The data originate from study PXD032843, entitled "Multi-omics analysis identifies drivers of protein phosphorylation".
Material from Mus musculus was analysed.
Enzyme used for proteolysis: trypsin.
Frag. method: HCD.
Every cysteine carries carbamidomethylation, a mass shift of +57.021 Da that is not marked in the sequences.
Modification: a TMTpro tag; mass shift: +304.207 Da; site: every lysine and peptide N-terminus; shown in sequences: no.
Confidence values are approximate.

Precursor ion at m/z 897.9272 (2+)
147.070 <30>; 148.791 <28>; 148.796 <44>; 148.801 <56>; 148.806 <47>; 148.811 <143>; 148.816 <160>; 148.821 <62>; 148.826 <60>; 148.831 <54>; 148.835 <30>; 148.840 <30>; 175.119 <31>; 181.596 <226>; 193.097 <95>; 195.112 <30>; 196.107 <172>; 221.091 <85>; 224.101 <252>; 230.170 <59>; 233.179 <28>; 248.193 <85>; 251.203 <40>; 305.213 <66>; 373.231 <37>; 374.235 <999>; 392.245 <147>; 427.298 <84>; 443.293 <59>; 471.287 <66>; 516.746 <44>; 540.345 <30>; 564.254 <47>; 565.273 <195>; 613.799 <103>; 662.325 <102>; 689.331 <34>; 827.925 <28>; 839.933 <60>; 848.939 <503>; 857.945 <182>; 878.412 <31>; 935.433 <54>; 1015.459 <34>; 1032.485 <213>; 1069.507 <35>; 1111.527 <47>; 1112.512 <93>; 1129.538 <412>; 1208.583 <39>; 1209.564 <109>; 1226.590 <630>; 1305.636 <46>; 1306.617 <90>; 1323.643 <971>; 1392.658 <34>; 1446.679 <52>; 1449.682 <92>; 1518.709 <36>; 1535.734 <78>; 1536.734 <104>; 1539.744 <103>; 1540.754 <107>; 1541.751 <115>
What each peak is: 175.119 y1 | 564.254 y5 | 878.412 y9 | 935.433 y10 | 1032.485 y11 | 516.746 y11^2 | 1129.538 y12 | 565.273 y12^2 | 1226.590 y13 | 613.799 y13^2 | 1323.643 y14 | 662.325 y14^2 | 1015.459 y11-NH3 | 1111.527 y12-H2O | 1112.512 y12-NH3 | 1208.583 y13-H2O | 1209.564 y13-NH3 | 1305.636 y14-H2O | 1306.617 y14-NH3 | 471.287 b2-H3PO4 | 848.939 parent-H3PO4^2 | 195.112 internal-PP | 305.213 intact tag
Proposed peptides:
* S[Phospho]PPPPGGGSLGMNSR (prob. 0.99)
Formula: C66[13C]7H121N20[15N]2O26PS
Precursor mass error: -3.2 ppm
Cleavages seen: 8 of 14
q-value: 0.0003
Source protein: Myocyte-specific enhancer factor 2A (Mef2a, Q60929)
Order not shown by the fragments: G7-L10, G11-S14